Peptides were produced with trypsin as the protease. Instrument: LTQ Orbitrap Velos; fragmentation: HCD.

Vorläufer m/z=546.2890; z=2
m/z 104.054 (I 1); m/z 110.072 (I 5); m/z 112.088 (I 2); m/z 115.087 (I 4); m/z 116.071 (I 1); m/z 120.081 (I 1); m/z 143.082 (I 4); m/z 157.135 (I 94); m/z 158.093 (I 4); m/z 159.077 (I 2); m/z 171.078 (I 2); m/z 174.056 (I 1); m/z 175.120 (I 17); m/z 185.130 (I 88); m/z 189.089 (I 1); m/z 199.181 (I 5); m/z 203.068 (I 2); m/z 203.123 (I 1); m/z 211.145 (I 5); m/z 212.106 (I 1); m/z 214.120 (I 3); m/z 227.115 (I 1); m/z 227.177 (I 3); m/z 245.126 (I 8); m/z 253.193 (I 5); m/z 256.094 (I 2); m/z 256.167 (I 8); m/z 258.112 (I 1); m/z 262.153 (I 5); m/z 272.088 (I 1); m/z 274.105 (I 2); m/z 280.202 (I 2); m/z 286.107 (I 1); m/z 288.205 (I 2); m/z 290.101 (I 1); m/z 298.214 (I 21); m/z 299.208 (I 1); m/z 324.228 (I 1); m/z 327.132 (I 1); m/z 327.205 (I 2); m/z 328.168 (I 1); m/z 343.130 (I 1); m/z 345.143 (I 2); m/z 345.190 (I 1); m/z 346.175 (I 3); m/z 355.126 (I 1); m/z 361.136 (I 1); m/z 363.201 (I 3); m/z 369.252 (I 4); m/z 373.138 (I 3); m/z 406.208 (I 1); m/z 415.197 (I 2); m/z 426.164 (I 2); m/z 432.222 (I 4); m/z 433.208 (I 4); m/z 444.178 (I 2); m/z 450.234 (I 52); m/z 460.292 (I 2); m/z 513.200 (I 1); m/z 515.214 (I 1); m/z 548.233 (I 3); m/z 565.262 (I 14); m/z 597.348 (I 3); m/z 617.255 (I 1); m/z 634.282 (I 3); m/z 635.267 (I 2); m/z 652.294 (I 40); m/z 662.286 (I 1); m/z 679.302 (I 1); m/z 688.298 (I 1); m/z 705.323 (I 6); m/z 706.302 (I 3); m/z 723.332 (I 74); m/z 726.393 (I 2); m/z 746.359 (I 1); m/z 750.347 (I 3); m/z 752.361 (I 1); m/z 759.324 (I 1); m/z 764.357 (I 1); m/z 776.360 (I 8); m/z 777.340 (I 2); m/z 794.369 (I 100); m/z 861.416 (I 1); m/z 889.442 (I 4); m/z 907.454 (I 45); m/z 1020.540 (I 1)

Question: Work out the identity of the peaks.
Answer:
immonium R-NH3: 112.09
int AA-CO: 115.09
int AA: 143.08
a2: 157.14
y1-NH3: 158.09
int AS: 159.08
int ST-H2O: 171.08
y1: 175.12
b2: 185.13
int ST: 189.09
int LL-CO: 199.18
int SD: 203.07
int LL: 227.18
y2-NH3: 245.13
int ASD-H2O: 256.09
int LAA: 256.17
y2: 262.15
int SDS-H2O: 272.09
int ASD: 274.11
b3-H2O: 280.20
int SDS: 290.10
b3: 298.21
int AASD: 345.14
y3-H2O: 345.19
y3-NH3: 346.18
int ASDS: 361.14
y3: 363.20
b4: 369.25
y4-H2O: 432.22
y4-NH3: 433.21
y4: 450.23
y5-NH3: 548.23
y5: 565.26
y6-H2O: 634.28
y6-NH3: 635.27
y6: 652.29
y7-H2O: 705.32
y7-NH3: 706.30
y7: 723.33
y8-H2O: 776.36
y8-NH3: 777.34
y8: 794.37
y9-H2O: 889.44
y9: 907.45
y10: 1020.54

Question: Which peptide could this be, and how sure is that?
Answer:
  ALLAASDSTSR	99%

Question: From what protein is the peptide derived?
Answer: DUF8103 domain-containing protein (JK351_12105, A0A8T5CES9), residues 29 to 39 (shared; other genes: 1).